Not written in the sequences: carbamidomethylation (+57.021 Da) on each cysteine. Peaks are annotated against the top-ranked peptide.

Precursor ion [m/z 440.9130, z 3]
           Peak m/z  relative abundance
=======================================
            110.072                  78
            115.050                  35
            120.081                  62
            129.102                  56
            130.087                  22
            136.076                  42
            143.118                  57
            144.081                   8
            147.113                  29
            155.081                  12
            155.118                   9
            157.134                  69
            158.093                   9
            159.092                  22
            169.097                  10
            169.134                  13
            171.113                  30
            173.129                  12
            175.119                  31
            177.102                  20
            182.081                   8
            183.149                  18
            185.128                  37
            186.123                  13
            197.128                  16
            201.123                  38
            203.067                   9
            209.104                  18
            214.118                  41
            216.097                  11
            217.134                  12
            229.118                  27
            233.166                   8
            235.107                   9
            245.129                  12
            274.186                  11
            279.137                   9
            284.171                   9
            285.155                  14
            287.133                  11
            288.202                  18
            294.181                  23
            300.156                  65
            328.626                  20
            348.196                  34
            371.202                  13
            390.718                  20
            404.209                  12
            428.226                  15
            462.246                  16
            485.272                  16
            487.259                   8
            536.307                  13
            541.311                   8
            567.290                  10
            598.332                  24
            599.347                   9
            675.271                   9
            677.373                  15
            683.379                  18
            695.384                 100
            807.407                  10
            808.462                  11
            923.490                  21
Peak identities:
ion	m/z
y1 +K	147.113
y3 +HS	371.202
y4 +G	428.226
y5 +L	541.311
y6 +G	598.332
y7 +P	695.384
y7 2+	348.196
y8 +L	808.462
y9 +D	923.490
y9 2+	462.246
b1 +[+43.0058]-A	115.050
b2 +V	214.118
b3 +A	285.155
y1-H2O	129.102
y1-NH3	130.087
y3-H2O 2+	177.102
y7-H2O	677.373
a2	186.123
internal-AID	300.156
imm. H	110.072
What it could be:
#1 [+43.0058]-AVAIDLPGLGHSK	99%
Modified residues: carbamylation on the N-terminus; Calculated mass: 1319.7197 Da; Protein match: Putative protein-lysine deacylase ABHD14B (ABHD14B, Q96IU4); Location: 64-76; Organism: Homo sapiens; Measured neutral mass: 1319.717 Da; Residues the ladder does not order: H11-S12

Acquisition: Sample organism: Homo sapiens. The sample: material: liver tissue; method: LC-MS/MS, Q Exactive HF. The proteins had been digested by trypsin. Fragmentation type: HCD.